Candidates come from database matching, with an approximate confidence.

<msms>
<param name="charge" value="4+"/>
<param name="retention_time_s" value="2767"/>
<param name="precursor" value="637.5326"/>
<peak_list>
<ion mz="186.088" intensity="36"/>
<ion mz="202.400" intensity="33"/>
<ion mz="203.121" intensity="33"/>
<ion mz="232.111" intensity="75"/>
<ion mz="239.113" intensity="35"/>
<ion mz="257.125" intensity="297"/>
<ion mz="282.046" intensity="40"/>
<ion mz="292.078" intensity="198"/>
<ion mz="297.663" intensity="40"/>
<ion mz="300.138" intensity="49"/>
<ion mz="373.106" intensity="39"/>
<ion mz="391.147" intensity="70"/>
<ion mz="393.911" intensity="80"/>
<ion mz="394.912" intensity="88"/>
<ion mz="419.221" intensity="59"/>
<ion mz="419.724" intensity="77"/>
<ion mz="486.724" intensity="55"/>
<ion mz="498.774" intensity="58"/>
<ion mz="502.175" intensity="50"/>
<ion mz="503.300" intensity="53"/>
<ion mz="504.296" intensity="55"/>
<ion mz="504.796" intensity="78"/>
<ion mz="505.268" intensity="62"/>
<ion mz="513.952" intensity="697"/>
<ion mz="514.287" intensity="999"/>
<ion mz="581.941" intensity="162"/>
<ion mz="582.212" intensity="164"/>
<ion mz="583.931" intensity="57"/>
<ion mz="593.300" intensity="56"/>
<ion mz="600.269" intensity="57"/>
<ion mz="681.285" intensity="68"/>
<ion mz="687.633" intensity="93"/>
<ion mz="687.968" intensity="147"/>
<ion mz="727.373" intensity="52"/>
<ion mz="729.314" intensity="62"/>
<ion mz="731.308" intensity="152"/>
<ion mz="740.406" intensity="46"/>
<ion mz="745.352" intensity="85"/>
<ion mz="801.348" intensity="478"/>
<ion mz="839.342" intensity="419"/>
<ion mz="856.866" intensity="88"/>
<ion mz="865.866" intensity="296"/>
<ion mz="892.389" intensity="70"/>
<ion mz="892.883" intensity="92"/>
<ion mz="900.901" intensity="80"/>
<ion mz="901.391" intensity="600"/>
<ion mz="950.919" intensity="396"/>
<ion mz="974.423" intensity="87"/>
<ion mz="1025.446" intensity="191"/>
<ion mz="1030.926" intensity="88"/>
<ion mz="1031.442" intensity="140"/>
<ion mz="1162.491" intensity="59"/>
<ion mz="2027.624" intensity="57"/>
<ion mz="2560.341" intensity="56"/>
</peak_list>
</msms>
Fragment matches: 582.212 -> y4, 681.285 -> y5 +V, 839.342 -> y7 +GT, 1025.446 -> y9 +SV, 1162.491 -> y10 +H, 729.314 -> y13^2+ +GHT, 801.348 -> y15^2+ +GS, 865.866 -> y16^2+ +Q(deam), 901.391 -> y17^2+ +A, 950.919 -> y18^2+ +V, 1030.926 -> y19^2+ +C(cam), 687.633 -> y19^3+, 731.308 -> y20^3+ +M, 257.125 -> b3 +AGQ, 856.866 -> y16-H2O^2+, 892.389 -> y17-H2O^2+, 892.883 -> y17-NH3^2+, 239.113 -> b3-H2O, 186.088 -> int GQ, 292.078 -> int MC(cam), 391.147 -> int VMC(cam), 687.968 -> y19^3+ iso1
Ranked matches:
1. AGQVMC(cam)VAQ(deam)GSGHTHSVGTVC(cam)C(cam)SR	0.99
Mods: carbamidomethylation on C6, deamidation on Q9, carbamidomethylation on C21 and carbamidomethylation on C22
Formula: C99H163N35O36S4
Bonds covered: 13 of 23
Source protein: Transducin beta-like protein 3 (TBL3, Q12788)
Organism: Homo sapiens
Observed mass: 2546.101 Da
Residues the ladder does not order: A1-Q3, G10-S11, G12-T14, S16-V17, G18-T19, C21-R24

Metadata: Source species: Homo sapiens. The sample: run type: fraction series; material: cell lysate tryptic digest; method: 2D SCX-RP UHPLC-MS/MS, long gradients; fraction: SCX 500 mM salt step. The digestion used trypsin. Fragmentation: HCD.